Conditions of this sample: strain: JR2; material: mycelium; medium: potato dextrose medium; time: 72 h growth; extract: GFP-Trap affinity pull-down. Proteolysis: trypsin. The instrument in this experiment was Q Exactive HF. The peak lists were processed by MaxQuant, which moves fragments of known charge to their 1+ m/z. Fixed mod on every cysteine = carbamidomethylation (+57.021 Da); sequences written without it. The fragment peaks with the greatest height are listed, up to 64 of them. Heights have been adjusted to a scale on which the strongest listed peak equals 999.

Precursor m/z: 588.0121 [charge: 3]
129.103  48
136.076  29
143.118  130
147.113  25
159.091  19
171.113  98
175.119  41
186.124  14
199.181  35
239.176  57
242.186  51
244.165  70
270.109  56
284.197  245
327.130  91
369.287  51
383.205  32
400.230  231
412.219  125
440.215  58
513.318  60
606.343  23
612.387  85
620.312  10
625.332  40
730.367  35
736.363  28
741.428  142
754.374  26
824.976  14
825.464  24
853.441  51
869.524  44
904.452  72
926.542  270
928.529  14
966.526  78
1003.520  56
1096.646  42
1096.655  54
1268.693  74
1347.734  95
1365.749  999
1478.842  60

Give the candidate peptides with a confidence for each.
IGLIPGDGIGKEVIPAGR, probability 99%

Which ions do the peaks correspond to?
a2: 143.12
b2: 171.11
y1: 175.12
internal GK: 186.12
internal PGD: 270.11
b3: 284.20
internal PGDG: 327.13
y4-NH3: 383.21
y4: 400.23
internal PGDGI: 440.22
y5: 513.32
y12++: 606.34
y6: 612.39
y7: 741.43
y17++: 824.98
y8: 869.52
y9: 926.54
y11: 1096.65
y13: 1268.69
y14-H2O: 1347.73
y14: 1365.75
y15: 1478.84